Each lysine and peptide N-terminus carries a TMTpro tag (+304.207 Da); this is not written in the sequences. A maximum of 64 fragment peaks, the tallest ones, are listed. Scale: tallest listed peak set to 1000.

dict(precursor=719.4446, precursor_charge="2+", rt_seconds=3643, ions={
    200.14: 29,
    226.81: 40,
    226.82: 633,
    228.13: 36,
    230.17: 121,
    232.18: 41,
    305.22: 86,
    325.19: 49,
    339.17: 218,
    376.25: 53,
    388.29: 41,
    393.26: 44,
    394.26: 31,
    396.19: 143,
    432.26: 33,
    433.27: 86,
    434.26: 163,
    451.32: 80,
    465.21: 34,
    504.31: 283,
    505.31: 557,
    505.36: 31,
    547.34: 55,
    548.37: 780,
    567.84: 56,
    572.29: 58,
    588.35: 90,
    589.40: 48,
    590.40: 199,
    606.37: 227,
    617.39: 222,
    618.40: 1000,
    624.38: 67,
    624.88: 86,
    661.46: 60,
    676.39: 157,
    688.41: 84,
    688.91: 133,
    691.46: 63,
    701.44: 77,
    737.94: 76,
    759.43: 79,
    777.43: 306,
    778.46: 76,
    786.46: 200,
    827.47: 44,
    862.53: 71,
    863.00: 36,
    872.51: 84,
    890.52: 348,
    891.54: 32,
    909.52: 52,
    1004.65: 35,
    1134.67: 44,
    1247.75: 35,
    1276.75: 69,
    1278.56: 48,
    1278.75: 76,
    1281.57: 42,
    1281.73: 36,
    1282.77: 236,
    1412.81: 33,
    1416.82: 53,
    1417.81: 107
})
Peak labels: 451.32 [y1 +K], 548.37 [y2 +P], 661.46 [y3 +I], 891.54 [y5 +Q(deam)T], 1004.65 [y6 +L], 434.26 [b1 +E], 547.34 [b2 +L], 676.39 [b3 +Q(deam)], 777.43 [b4 +T], 890.52 [b5 +I], 759.43 [b4-H2O], 872.51 [b5-H2O], 862.53 [a5], 305.22 [cleaved tag]
Assignment: ELQ(deam)TIPK
Conf.: 0.99
Competing matches: none found
Mods: deamidation on Q3
Formula: C53[13C]14H114N10[15N]4O19
Calculated mass: 1436.8736 Da
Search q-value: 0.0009
Precursor neutral mass: 1436.875 Da

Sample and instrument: Digestion: trypsin. Mass spectrometer: Orbitrap Fusion Lumos.